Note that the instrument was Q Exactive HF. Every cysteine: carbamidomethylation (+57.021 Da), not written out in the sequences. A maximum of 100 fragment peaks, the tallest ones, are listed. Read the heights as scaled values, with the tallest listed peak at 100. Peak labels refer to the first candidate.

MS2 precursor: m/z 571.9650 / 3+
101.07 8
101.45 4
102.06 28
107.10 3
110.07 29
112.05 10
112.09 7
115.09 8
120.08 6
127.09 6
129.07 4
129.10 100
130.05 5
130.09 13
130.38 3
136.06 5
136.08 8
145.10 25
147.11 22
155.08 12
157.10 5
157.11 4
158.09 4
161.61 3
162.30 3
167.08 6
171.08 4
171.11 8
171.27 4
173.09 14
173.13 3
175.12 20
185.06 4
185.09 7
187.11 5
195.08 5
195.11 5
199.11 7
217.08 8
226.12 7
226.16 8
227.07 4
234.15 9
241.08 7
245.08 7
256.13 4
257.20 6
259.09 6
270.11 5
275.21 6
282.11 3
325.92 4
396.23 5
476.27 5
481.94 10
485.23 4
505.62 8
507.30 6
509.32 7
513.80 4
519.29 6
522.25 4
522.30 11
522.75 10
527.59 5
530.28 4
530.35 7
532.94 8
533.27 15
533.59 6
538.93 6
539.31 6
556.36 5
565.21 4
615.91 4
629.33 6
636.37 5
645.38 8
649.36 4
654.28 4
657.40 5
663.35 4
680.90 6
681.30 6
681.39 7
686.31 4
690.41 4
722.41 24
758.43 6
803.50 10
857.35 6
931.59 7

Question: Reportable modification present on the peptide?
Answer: Yes, it has phosphorylation on T3.

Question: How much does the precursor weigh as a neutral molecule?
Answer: Computed: 1712.873 Da. Method: (m/z − 1.00728) × 3.

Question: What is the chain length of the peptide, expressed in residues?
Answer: Residue count: 15.

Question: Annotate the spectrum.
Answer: y1 147.11, y2 275.21, y6 690.41, y7 803.50, y8 931.59, y9^2 530.35, y11^2 645.38, y12^2 680.90, b2 173.09, y1-18 129.10, y1-17 130.09, y2-18 257.20, y11-18^2 636.37, y13-98^2 722.41, b2-18 155.08, b3-98 256.13, a2 145.10, prec-98^3 539.31, Imm-Q 101.07, y12^2 13C 681.39

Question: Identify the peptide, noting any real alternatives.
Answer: TAT(+79.97)ADDKKLQSSLKK
Conf.: 98%
Alternatives: none

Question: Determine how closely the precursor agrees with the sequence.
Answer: That is an error of +1.3 ppm, since the calculated m/z is 571.9643.

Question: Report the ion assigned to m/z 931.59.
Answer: Ion y8 is the peak at m/z 931.59: the last 8 residues (KLQSSLKK), charge 1+.

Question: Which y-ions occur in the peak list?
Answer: y1, y2, y6, y7, y8, y9, y11 and y12.